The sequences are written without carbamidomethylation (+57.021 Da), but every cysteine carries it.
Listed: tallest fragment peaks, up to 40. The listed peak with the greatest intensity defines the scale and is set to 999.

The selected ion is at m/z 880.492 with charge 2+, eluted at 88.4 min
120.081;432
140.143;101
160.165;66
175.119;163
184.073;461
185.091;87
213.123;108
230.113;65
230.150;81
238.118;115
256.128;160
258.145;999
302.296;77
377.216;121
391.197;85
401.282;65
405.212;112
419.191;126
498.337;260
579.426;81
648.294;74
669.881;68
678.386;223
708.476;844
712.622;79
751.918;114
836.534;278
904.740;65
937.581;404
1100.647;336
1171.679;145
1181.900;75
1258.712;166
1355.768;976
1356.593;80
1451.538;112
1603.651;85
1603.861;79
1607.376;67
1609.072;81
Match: SGLFPSAYTQPLPLIR
Est. probability: 99%
Molecular formula: C83H130N20O22; Bonds covered: 11 of 15; Measured neutral mass: 1758.969 Da
Marked peaks:
120.08: imm F
175.12: y1
185.09: internal PS
230.11: internal TQ
230.15: a3
238.12: internal PSA-H2O
256.13: internal PSA
258.15: b3
377.22: a4
401.28: y3
405.21: b4
419.19: internal PSAY
498.34: y4
648.29: internal PSAYTQ
678.39: y12++
708.48: y6
751.92: y13++
836.53: y7
937.58: y8
1100.65: y9
1171.68: y10
1258.71: y11
1355.77: y12

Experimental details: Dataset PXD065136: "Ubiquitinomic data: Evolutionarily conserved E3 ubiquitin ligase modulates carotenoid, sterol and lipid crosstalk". Sampled organism(s): Phaffia rhodozyma. Recorded for this sample: strain: CBS 6938; genotype: wild type; material: cells; time: 12 h culture; extract: K-ε-GG ubiquitin remnant peptide enrichment. Proteolysis: trypsin. Note that the data were acquired on Q Exactive HF-X with HCD fragmentation.